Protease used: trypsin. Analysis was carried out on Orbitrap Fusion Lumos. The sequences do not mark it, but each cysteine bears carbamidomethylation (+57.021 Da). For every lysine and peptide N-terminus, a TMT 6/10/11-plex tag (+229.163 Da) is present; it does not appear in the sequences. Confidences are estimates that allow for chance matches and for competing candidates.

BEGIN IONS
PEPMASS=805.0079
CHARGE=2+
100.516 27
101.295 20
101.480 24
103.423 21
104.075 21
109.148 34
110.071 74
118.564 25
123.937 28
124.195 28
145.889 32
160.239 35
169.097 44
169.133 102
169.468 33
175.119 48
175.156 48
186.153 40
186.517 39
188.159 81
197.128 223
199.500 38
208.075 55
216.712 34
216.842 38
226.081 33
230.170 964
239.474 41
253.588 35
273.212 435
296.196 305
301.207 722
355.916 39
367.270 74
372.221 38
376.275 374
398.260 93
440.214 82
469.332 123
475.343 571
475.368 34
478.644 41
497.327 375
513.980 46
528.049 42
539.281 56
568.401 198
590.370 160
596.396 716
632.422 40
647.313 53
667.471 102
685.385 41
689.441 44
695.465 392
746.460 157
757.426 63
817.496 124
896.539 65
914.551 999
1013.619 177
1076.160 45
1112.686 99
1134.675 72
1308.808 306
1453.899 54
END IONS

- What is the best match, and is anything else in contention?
  APVVVPAGVDVK - very strong, 99%

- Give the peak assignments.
  169.10 is int(PA), 169.13 is int(PV-28), 197.13 is int(PV), 230.17 is intact tag, 273.21 is a1, 296.20 is int(PVV), 301.21 is b1, 376.28 is y1, 398.26 is b2, 440.21 is int(PAGVD), 469.33 is a3, 475.34 is y2, 497.33 is b3, 539.28 is int(PAGVDV), 568.40 is a4, 590.37 is y3, 596.40 is b4, 667.47 is a5, 689.44 is y4, 695.47 is b5, 746.46 is y5, 817.50 is y6, 896.54 is y7-18, 914.55 is y7, 1013.62 is y8, 1112.69 is y9, 1134.68 is b10, 1308.81 is y11